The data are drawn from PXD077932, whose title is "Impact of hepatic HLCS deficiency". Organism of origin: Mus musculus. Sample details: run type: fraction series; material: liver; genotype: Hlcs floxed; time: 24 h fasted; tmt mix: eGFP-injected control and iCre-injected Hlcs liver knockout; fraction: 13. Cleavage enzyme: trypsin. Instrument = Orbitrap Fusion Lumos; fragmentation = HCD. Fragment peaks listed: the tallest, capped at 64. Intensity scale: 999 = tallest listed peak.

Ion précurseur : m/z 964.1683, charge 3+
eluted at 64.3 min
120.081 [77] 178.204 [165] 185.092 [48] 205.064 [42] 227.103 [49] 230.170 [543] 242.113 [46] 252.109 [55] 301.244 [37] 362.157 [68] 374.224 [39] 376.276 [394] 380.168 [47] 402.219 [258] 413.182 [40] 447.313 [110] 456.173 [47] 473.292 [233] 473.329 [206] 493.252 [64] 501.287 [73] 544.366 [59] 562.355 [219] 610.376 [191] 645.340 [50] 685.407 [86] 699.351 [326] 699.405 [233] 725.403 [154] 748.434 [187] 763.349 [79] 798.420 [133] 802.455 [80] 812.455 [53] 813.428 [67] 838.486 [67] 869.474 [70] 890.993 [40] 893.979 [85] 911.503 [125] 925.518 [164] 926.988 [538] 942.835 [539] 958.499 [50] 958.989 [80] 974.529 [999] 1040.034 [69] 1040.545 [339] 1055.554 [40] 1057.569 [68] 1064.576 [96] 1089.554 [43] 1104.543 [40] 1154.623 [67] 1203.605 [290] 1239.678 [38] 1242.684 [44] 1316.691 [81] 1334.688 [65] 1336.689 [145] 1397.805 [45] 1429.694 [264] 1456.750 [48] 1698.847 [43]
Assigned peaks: 230.17 [intact tag], 374.22 [a2], 376.28 [y1], 402.22 [b2], 413.18 [int(PEW)], 456.17 [int(PEND)], 473.29 [a3], 501.29 [b3], 562.36 [y2], 699.35 [b5-CH4SO], 748.43 [y3], 763.35 [b5], 798.42 [b6-CH4SO], 893.98 [y10(2+)], 911.50 [b7-CH4SO], 942.84 [precursor-CH4SO(3+)], 958.50 [y11(2+)], 958.99 [b13(2+)], 974.53 [y5], 1040.55 [b8-CH4SO], 1064.58 [y13(2+)], 1089.55 [y6], 1104.54 [b8], 1203.61 [y7], 1397.81 [b9-CH4SO], 1429.69 [y9]
Hits:
- (+229.16)-GDVM(+15.99)DVIEK(+229.16)PENDPEWWK(+229.16) (very high, 99%)
PTMs: a TMT 6/10/11-plex tag on the N-terminus, oxidation on M4, a TMT 6/10/11-plex tag on K9 and a TMT 6/10/11-plex tag on K18 | Precursor mass error: +0.1 ppm | Intensity explained: 61% | Organism: Mus musculus | Neutral mass: 2889.483 Da | Order not fixed by the main ion series: G1-D2, M4-D5, V6-I7, P10-E11, P14-E15